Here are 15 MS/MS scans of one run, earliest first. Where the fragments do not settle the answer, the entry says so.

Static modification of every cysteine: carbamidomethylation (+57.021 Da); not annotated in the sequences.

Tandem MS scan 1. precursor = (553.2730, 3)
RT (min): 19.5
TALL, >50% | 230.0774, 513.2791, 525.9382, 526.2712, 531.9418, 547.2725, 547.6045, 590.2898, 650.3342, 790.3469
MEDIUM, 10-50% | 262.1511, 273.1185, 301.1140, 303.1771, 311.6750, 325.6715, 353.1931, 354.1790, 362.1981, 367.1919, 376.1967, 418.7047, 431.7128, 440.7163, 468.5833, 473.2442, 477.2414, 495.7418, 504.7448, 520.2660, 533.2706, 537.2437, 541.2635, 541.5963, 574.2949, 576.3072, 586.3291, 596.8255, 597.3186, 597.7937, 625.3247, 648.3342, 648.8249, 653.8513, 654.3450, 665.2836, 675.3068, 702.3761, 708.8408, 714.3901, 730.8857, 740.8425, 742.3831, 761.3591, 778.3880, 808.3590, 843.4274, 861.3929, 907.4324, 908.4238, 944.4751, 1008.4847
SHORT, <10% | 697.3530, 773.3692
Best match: REVAGHTEQLQM[+15.9949]SR
Posterior probability: 0.99
Chemical formula: C66H112N24O24S
Bonds covered: 8 of 13
Order taken from the database: R1-G5, S13-R14
Peak labels: 262.15 y2+, 537.24 y4+, 778.39 y6+, 907.43 y7+, 513.28 b5+, 650.33 b6+, 325.67 b6++, 376.20 b7++, 440.72 b8++, 1008.48 b9+, 504.74 b9++, 625.32 b11++, 473.24 y4-CH4SO+, 586.33 y5-CH4SO+, 714.39 y6-CH4SO+, 761.36 y6-NH3+, 843.43 y7-CH4SO+, 944.48 y8-CH4SO+, 367.19 b7-H2O++, 431.71 b8-H2O++, 495.74 b9-H2O++, 531.94 precursor-CH4SO+++, 547.27 precursor-H2O+++, 547.60 precursor-NH3+++

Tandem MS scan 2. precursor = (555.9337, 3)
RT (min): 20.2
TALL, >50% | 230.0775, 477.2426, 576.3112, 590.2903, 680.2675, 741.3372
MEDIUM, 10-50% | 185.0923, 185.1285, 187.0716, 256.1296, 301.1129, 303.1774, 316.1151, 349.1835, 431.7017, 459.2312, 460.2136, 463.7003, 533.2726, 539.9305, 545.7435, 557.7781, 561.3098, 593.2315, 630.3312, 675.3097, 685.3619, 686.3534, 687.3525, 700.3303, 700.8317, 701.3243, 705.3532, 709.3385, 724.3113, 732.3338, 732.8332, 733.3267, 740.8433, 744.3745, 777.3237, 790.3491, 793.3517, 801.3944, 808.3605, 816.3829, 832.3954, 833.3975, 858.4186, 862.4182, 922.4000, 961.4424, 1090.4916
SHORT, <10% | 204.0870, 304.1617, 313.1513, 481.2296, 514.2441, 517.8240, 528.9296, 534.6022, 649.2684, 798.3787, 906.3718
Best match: ALSRQEM[+15.9949]Q[+0.9840]EVQSSR
Posterior probability: 0.80
Other contenders: ALSRQ[+0.9840]EM[+15.9949]QEVQSSR (confidence 0.20)
Same sequence; the site is what is uncertain.
Peak labels, assuming the first: 349.18 y3+, 477.24 y4+, 576.31 y5+, 705.35 y6+, 741.34 y12++, 185.13 b2+, 685.36 b6+, 832.40 b7+, 961.44 b8+, 481.23 b8++, 1090.49 b9+, 545.74 b9++, 459.23 y4-H2O+, 460.21 y4-NH3+, 816.38 y7-H2O+, 709.34 y12-CH4SO++, 732.33 y12-H2O++, 534.60 precursor-CH4SO+++, 833.40 precursor++, 732.83 y12-H2O++ M+1

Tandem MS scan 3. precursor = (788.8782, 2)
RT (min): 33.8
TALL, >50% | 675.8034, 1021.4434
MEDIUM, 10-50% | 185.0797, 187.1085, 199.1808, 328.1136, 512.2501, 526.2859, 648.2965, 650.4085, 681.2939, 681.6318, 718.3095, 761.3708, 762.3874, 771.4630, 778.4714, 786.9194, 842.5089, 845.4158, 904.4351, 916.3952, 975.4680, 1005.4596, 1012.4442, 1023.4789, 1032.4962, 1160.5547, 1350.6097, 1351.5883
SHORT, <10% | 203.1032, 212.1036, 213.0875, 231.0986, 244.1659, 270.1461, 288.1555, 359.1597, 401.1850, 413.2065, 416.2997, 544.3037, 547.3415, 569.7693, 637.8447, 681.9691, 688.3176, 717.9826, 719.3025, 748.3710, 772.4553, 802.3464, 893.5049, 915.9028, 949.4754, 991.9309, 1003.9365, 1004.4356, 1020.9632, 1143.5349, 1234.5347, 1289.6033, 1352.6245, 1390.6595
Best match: SVTEQGAE[+14.0157]LSNE[+14.0157]ER
Posterior probability: 0.45
Other contenders: SVTEQGAE[+14.0157]LSNEE[+14.0157]R (confidence 0.45)
Same sequence; the site is what is uncertain.
Peak labels, assuming the first: 648.30 y5+, 761.37 y6+, 904.44 y7+, 975.47 y8+, 1032.50 y9+, 1160.55 y10+, 1289.60 y11+, 1390.66 y12+, 187.11 b2+, 288.16 b3+, 1143.53 y10-NH3+, 270.15 b3-H2O+

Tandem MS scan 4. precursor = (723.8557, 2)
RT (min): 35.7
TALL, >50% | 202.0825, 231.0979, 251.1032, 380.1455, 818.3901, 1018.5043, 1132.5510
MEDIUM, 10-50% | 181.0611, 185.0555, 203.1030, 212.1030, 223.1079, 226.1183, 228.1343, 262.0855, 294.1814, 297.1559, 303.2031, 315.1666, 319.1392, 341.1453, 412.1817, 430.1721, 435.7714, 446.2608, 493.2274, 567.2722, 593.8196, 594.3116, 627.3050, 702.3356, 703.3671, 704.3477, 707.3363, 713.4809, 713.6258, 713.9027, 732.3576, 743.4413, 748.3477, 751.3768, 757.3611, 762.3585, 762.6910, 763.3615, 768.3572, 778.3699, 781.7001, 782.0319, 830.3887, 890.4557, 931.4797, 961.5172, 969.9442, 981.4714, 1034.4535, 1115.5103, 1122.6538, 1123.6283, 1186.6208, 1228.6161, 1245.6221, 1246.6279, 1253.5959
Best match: SNLNSLDEQE[+14.0157]GVK
Posterior probability: 0.85
Other contenders: something unlisted (confidence 0.15)
Chemical formula: C59H99N17O25
Bonds covered: 8 of 12
Order taken from the database: S1-N2, E8-Q9, G11-K13
Peak labels: 303.20 y3+, 446.26 y4+, 703.37 y6+, 818.39 y7+, 931.48 y8+, 1018.50 y9+, 1132.55 y10+, 1245.62 y11+, 202.08 b2+, 315.17 b3+, 1228.62 y11-NH3+, 185.06 b2-NH3+, 297.16 b3-H2O+, 412.18 b4-NH3+, 1246.63 y11+ M+1

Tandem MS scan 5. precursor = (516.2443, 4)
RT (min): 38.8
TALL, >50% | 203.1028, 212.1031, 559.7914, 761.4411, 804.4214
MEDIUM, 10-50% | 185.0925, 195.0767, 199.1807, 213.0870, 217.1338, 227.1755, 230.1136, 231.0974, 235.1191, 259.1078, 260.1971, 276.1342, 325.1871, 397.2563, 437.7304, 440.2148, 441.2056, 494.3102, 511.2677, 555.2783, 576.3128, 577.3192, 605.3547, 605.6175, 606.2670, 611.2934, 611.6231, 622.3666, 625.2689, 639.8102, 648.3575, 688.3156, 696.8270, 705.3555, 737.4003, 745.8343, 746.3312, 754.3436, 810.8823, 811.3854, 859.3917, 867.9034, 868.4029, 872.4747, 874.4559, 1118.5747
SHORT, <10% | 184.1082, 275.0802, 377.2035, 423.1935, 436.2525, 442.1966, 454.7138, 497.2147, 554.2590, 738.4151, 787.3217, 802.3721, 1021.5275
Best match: TQPN[+0.9840]LDNCPFHDQPHLK
Posterior probability: 0.75
Other contenders: TQPNLDNCPFHDQPHLK picked at isotope +1 (confidence 0.15); TQ[+0.9840]PNLDNCPFHDQPHLK (confidence 0.05)
Peak labels, assuming the first: 260.20 y2+, 397.26 y3+, 494.31 y4+, 622.37 y5+, 737.40 y6+, 874.46 y7+, 437.73 y7++, 1021.53 y8+, 511.27 y8++, 1118.57 y9+, 559.79 y9++, 639.81 y10++, 696.83 y11++, 754.34 y12++, 810.88 y13++, 868.40 y14++, 611.62 y15+++, 230.11 b2+, 442.20 b4+, 555.28 b5+, 688.32 y11-NH3++, 745.83 y12-NH3++, 802.37 y13-NH3++, 859.39 y14-H2O++, 212.10 b2-H2O+, 213.09 b2-NH3+, 235.12 internal PH, 275.08 internal NC, 497.21 internal PFHD, 746.33 y12-NH3++ M+1, 811.39 y13++ M+1

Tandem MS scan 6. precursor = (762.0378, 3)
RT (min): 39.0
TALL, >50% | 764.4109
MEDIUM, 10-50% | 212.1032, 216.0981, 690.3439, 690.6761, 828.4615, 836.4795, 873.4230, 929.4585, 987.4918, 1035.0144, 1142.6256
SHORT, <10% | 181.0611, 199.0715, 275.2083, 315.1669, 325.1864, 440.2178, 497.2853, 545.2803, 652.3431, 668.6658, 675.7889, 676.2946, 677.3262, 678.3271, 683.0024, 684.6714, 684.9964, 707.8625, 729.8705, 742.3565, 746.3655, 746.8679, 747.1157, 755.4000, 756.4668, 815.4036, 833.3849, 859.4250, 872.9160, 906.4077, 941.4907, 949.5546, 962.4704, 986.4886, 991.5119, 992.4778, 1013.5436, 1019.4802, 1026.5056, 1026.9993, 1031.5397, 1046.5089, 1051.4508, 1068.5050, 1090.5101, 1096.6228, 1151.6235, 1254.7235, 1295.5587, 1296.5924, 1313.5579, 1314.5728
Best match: SQPNLDTCAFHEQPE[+14.0157]LQKK
Posterior probability: 0.35
Other contenders: something unlisted (confidence 0.65)
Peak labels: 275.21 y2+, 756.47 y6+, 1013.54 y8+, 815.40 y13++, 872.92 y14++, 929.46 y15++, 986.49 y16++, 1035.01 y17++, 690.34 y17+++, 216.10 b2+, 1026.51 y17-NH3++, 1090.51 y18-NH3++, 199.07 b2-NH3+, 325.19 internal PNL, 440.22 internal PNLD, 690.68 y17+++ M+1, 873.42 y14++ M+1, 1027.00 y17-NH3++ M+1

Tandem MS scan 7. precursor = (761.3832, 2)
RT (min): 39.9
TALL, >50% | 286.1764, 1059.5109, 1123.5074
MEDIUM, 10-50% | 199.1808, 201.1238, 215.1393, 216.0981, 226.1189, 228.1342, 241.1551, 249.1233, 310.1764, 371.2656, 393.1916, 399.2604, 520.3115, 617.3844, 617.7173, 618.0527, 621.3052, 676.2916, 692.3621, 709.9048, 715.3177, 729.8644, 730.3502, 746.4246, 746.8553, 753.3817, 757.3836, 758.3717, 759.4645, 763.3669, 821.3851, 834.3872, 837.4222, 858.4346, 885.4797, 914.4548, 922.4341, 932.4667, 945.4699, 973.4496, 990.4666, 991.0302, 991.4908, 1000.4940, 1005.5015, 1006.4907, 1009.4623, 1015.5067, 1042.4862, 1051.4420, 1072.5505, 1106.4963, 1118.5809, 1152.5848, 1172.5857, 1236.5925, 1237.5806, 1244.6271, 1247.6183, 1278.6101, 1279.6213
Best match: TALINSTGE[+14.0157]EVAM[+15.9949]R
Posterior probability: 0.85
Other contenders: something unlisted (confidence 0.15)
Chemical formula: C62H108N18O24S
Bonds covered: 7 of 13
Order taken from the database: T1-L3, G8-E9, E10-V11, A12-R14
Peak labels: 393.19 y3+, 621.31 y5+, 821.39 y7+, 922.43 y8+, 1009.46 y9+, 1123.51 y10+, 1236.59 y11+, 286.18 b3+, 399.26 b4+, 757.38 y7-CH4SO+, 858.43 y8-CH4SO+, 945.47 y9-CH4SO+, 1059.51 y10-CH4SO+, 1172.59 y11-CH4SO+, 371.27 a4+

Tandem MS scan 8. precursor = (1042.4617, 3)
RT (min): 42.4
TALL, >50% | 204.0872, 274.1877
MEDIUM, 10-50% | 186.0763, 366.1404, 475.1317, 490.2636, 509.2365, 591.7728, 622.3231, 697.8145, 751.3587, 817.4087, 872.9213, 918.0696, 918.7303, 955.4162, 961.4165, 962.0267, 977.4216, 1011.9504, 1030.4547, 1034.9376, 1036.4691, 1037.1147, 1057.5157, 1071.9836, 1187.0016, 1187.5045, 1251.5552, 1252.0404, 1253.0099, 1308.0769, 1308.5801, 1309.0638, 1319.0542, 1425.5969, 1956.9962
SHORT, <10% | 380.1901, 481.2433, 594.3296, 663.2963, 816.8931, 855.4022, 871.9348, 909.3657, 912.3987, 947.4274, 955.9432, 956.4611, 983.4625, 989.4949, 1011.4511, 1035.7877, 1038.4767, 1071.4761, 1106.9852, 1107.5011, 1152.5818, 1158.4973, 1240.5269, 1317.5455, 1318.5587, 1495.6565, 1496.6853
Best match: LEEHLECACATTSLNPDYREEDTDVR picked at isotope +2
Posterior probability: 0.90
Chemical formula: C127H199N37O51S2
Bonds covered: 11 of 25
Order taken from the database: L1-E3, C9-A10, T11-N15, P16-D17, Y18-D22, T23-D24, V25-R26
Peak labels: 274.19 y2+, 490.26 y4+, 591.77 y9++, 697.81 y11++, 955.94 y16++, 1071.48 y18++, 1106.99 y19++, 1187.00 y20++, 1308.08 y22++, 918.07 y23+++, 509.24 b4+, 622.32 b5+, 751.36 b6+, 1317.55 b22++, 1425.60 b24++, 947.43 y16-NH3++, 481.24 a4+, 594.33 a5+, 1035.79 precursor-H2O+++, 1071.98 y18++ M+1, 1187.50 y20++ M+1, 1308.58 y22++ M+1

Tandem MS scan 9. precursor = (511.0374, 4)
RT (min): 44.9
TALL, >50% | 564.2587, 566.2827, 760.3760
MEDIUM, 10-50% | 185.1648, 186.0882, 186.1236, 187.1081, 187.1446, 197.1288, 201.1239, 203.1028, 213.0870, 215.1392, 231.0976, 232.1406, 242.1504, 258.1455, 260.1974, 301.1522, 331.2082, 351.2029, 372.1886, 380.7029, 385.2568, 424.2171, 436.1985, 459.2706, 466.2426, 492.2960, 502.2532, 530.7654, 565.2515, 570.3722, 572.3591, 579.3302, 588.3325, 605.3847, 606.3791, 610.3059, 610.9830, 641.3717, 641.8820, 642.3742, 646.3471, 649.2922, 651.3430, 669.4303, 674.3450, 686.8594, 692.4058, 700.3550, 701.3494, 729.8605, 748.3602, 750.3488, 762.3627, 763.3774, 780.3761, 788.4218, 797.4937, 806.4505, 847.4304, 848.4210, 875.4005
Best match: AGIKVTVAGLAGKDPVQCSR[+14.0157]
Posterior probability: 0.90
Chemical formula: C87H153N27O27S
Bonds covered: 12 of 19
Order taken from the database: A1-I3, K4-T6, P15-V16, C18-R20
Peak labels: 436.20 y3+, 564.26 y4+, 760.38 y6+, 875.40 y7+, 502.25 y8++, 530.77 y9++, 566.28 y10++, 651.34 y12++, 686.86 y13++, 242.15 b3+, 570.37 b6+, 669.43 b7+, 797.49 b9+, 641.37 b14++, 301.15 internal GKD, 372.19 internal AGKD

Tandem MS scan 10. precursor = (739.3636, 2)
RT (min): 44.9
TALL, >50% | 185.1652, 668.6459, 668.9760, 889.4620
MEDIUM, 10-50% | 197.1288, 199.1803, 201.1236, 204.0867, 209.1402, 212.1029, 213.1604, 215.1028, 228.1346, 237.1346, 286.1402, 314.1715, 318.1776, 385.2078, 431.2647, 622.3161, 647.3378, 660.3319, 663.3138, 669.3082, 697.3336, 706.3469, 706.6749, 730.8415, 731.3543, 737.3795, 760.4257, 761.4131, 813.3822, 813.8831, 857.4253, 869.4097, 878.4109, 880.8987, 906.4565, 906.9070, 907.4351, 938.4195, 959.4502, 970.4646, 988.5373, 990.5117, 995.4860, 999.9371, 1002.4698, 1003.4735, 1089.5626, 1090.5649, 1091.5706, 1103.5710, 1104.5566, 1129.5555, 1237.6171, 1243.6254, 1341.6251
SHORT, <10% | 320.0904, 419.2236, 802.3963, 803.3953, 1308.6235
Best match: VAGM[+15.9949]DVELTVEE[+14.0157]R
Posterior probability: 0.85
Other contenders: something unlisted (confidence 0.15)
Chemical formula: C61H104N16O24S
Bonds covered: 7 of 12
Order taken from the database: V1-G3, T9-E11, E12-R13
Peak labels: 318.18 y2+, 647.34 y5+, 760.43 y6+, 889.46 y7+, 988.54 y8+, 1103.57 y9+, 228.13 b3+, 1243.63 y11-CH4SO+, 813.38 b8-H2O+, 730.84 precursor-NH3++, 320.09 internal GM[+15.9949]D

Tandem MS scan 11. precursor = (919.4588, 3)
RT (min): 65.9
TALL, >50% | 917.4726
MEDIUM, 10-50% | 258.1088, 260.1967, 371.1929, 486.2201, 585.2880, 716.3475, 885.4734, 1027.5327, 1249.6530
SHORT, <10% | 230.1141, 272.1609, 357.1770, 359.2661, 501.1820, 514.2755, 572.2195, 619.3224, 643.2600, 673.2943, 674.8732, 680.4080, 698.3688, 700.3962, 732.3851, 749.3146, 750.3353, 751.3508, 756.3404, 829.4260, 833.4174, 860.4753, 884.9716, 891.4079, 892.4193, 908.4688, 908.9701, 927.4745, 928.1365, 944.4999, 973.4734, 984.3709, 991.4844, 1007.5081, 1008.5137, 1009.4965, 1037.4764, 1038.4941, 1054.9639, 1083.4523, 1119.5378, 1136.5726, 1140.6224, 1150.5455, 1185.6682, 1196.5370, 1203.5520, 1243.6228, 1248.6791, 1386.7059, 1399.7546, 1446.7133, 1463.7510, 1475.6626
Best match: VATPVDWKDGDSVM[+15.9949]VLPTIPE[+14.0157]EEAK
Posterior probability: 0.15
Other contenders: VATPVDWKDGDSVM[+15.9949]VLPTIPEE[+14.0157]EAK (confidence 0.15); VATPVDWKDGDSVM[+15.9949]VLPTIPEEE[+14.0157]AK (confidence 0.15); something unlisted (confidence 0.55)
Same sequence; the site is what is uncertain.
Peak labels, assuming the first: 716.35 y6+, 829.43 y7+, 1027.53 y9+, 514.28 y9++, 1140.62 y10+, 1386.71 y12+, 272.16 b3+, 750.34 b14-H2O++

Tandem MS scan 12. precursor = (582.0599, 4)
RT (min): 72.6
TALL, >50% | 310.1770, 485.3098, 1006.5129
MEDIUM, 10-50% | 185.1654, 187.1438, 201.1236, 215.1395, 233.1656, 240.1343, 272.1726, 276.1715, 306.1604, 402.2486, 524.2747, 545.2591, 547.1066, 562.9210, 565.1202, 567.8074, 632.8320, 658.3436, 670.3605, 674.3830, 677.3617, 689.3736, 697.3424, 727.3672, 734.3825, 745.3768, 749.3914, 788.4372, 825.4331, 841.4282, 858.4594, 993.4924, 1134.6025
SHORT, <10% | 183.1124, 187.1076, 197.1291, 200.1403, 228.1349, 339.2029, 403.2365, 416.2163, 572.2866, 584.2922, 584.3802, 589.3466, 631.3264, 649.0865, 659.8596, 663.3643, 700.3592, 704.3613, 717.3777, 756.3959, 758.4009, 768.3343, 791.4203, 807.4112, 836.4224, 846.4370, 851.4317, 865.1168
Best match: SAEKEISLWFKPEE[+14.0157]LVDYK
Posterior probability: 0.45
Other contenders: SAEKEISLWFKPE[+14.0157]ELVDYK (confidence 0.45); something unlisted (confidence 0.10)
Same sequence; the site is what is uncertain.
Peak labels, assuming the first: 310.18 y2+, 524.27 y4+, 1006.51 y8+, 1134.60 y9+, 567.81 y9++, 734.38 y11++, 416.22 b4+, 545.26 b5+, 658.34 b6+, 745.38 b7+, 858.46 b8+, 632.83 y10-NH3++, 825.43 y13-H2O++, 727.37 b7-H2O+, 841.43 b8-NH3+, 836.42 b14-NH3++, 717.38 a7+, 183.11 internal IS-H2O, 201.12 internal IS, 276.17 internal FK, 697.34 internal PEE[+14.0157]LVD

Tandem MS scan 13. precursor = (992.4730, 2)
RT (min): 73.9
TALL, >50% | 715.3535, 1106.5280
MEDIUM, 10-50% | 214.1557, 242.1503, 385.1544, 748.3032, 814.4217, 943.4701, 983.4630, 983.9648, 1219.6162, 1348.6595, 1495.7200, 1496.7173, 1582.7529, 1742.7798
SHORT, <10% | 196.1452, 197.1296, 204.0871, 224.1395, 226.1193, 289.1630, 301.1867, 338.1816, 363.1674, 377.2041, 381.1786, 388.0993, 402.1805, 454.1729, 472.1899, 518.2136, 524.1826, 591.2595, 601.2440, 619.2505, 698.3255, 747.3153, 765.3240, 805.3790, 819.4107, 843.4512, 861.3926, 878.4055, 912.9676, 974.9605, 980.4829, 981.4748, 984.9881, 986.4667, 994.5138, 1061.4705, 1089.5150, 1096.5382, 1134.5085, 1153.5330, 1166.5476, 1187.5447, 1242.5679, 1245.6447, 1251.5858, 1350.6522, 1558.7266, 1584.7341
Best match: QLCSFEIYEVPWE[+14.0157]NR
Posterior probability: 0.85
Other contenders: something unlisted (confidence 0.15)
Chemical formula: C90H130N22O27S
Bonds covered: 10 of 14
Order taken from the database: Q1-L2, P11-E13, N14-R15
Peak labels: 289.16 y2+, 715.35 y5+, 814.42 y6+, 943.47 y7+, 1106.53 y8+, 1219.62 y9+, 1348.66 y10+, 1495.72 y11+, 1582.75 y12+, 1742.78 y13+, 242.15 b2+, 402.18 b3+, 765.32 b6+, 878.41 b7+, 698.33 y5-NH3+, 1089.52 y8-NH3+, 224.14 b2-H2O+, 385.15 b3-NH3+, 472.19 b4-NH3+, 619.25 b5-NH3+, 747.32 b6-H2O+, 748.30 b6-NH3+, 861.39 b7-NH3+, 1251.59 b10-H2O+, 214.16 a2+, 983.46 precursor-H2O++, 983.96 precursor-NH3++, 197.13 internal VP, 524.18 internal CSFE, 1496.72 y11+ M+1

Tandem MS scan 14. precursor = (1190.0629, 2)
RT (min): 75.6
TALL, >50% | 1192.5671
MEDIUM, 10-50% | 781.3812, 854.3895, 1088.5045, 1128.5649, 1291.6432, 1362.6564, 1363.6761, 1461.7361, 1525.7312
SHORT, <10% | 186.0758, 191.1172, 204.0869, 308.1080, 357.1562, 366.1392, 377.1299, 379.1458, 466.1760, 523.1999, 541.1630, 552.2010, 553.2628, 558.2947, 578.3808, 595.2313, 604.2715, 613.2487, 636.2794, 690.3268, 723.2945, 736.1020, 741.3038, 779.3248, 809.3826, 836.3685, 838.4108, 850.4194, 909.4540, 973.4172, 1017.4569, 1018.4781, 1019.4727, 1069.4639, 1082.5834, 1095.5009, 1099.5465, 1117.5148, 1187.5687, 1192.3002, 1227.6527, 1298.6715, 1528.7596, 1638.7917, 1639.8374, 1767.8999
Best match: AFCSFQIYAVPWQGTM[+15.9949]TLS[+27.9949]K
Posterior probability: 0.40
Other contenders: AFCSFQIYAVPWQGTM[+15.9949]T[+27.9949]LSK (confidence 0.25); AFCSFQIYAVPWQGT[+27.9949]M[+15.9949]TLSK (confidence 0.25)
Same sequence; the site is what is uncertain.
Peak labels, assuming the first: 781.38 y7+, 1095.50 y9+, 1192.57 y10+, 1291.64 y11+, 1362.66 y12+, 1525.73 y13+, 1638.79 y14+, 379.15 b3+, 466.18 b4+, 613.25 b5+, 741.30 b6+, 854.39 b7+, 1017.46 b8+, 1088.50 b9+, 1187.57 b10+, 1128.56 y10-CH4SO+, 1298.67 y12-CH4SO+, 1461.74 y13-CH4SO+, 595.23 b5-H2O+, 723.29 b6-H2O+, 836.37 b7-H2O+, 191.12 a2+, 308.11 internal FC, 523.20 internal CSFQ

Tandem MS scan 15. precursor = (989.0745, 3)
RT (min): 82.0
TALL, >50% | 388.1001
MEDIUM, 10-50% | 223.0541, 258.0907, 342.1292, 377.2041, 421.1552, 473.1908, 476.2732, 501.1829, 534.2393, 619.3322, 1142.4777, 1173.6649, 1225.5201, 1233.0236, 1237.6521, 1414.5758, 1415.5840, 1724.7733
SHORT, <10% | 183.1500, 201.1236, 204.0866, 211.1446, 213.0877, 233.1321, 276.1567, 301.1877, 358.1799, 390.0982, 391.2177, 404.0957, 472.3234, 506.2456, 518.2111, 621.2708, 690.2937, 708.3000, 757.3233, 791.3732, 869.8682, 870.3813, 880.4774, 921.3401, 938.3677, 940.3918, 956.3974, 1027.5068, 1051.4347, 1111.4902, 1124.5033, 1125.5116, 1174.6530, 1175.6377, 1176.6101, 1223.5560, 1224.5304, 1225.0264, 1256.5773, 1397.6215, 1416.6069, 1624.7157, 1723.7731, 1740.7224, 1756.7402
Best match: CPM[+15.9949]IPCYISSPDECLWM[+31.9898]DWVTEK
Posterior probability: 0.20
Other contenders: CPM[+15.9949]IPCYISSPDECLWMDW[+31.9898]VTEK (confidence 0.10); CPM[+15.9949]IPCYISSPDECLW[+31.9898]MDWVTEK (confidence 0.10); something unlisted (confidence 0.60)
Same sequence; the site is what is uncertain.
Peak labels, assuming the first: 276.16 y2+, 377.20 y3+, 476.27 y4+, 940.39 y7+, 1740.72 y13+, 1224.53 y19++, 258.09 b2+, 518.21 b4+, 938.37 b7+, 1051.43 b8+, 1225.52 b10+, 1225.03 y19++ M+1

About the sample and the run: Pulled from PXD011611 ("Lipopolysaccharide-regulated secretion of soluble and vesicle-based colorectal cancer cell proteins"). The specimen is from Homo sapiens. Six colorectal cancer cell lines were exposed to lipopolysaccharide or left untreated to mimic perioperative bacterial product exposure. Their secretomes were split into soluble and extracellular vesicle fractions and profiled by label-free proteomics. Sample conditions: health: colorectal cancer. Enzymatic digestion was performed using trypsin. Mass spectrometer Q Exactive, fragmentation HCD.